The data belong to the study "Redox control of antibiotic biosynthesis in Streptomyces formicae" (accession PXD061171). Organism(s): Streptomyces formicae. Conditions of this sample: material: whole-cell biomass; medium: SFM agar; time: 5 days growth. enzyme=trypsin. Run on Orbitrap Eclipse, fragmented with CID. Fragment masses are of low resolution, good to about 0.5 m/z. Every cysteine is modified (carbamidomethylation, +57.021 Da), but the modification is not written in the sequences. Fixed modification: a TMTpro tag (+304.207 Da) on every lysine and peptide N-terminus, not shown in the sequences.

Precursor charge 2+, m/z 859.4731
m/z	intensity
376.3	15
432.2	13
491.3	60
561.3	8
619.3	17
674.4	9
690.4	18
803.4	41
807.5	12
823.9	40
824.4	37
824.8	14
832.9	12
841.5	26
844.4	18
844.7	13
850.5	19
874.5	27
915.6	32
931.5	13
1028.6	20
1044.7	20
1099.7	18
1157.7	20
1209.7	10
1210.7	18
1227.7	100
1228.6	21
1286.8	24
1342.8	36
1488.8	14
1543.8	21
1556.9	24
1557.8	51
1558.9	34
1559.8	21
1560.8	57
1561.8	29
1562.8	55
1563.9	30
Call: ADQALAGLLEQER [confident, 99%]
Modified residues: only the fixed ones; Intensity explained: 56%; Backbone bonds with an ion: 11 of 12; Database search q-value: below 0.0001; Protein: Transcriptional regulator, MarR family (KY5_3336, A0A291QA81); Organism: Streptomyces formicae; Residues the ladder does not order: Q11-E12
Peak identities: 376.3 is b(1), 432.2 is y(3), 491.3 is b(2), 561.3 is y(4), 619.3 is b(3), 674.4 is y(5), 690.4 is b(4), 803.4 is b(5), 844.4 is y(7), 850.5 is precursor-18(2+), 874.5 is b(6), 915.6 is y(8), 931.5 is b(7), 1028.6 is y(9), 1044.7 is b(8), 1099.7 is y(10), 1157.7 is b(9), 1209.7 is y(11)-18, 1210.7 is y(11)-17, 1227.7 is y(11), 1228.6 is y(11) iso1, 1286.8 is b(10), 1342.8 is y(12), 1543.8 is b(12)